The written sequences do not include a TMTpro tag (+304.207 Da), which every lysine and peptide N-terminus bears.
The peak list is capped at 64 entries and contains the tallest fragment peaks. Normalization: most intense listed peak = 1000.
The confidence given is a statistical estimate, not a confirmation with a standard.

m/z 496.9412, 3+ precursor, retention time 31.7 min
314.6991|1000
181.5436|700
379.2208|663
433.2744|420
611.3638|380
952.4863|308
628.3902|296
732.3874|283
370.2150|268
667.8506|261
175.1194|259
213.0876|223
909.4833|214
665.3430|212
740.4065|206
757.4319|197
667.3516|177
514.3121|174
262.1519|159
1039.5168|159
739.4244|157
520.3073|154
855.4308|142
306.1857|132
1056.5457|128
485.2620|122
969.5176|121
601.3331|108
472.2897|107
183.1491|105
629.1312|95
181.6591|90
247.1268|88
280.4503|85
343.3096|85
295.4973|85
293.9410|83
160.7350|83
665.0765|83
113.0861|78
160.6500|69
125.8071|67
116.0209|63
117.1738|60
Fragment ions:
175.1194 → y_1
262.1519 → y_2
628.3902 → y_5
314.6991 → y_5^2
757.4319 → y_6
379.2208 → y_6^2
969.5176 → y_8
485.2620 → y_8^2
1056.5457 → y_9
433.2744 → b_1
520.3073 → b_2
732.3874 → b_4
514.3121 → y_4-17
611.3638 → y_5-17
306.1857 → y_5-17^2
739.4244 → y_6-18
740.4065 → y_6-17
370.2150 → y_6-18^2
855.4308 → y_7-17
952.4863 → y_8-17
1039.5168 → y_9-17
213.0876 → internal PD
Putative peptide: QSPDEPLRSR
How sure: secure
PTMs: only the fixed ones; Monoisotopic mass: 1487.8017 Da; Explained intensity: 67%; Bond coverage: 6 of 9; Protein's organism: Mus musculus; Precursor neutral mass: 1487.802 Da; Residues whose order the peaks leave open: P3-D4, P6-R8

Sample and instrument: The sample analysed here came from Mus musculus. Sample conditions: strain: Ts65Dn x B6C3F1 offspring; material: cerebral cortex synaptic fraction; extract: Triton-insoluble synaptic fraction. The protease here was trypsin. The measurements were made on Orbitrap Fusion.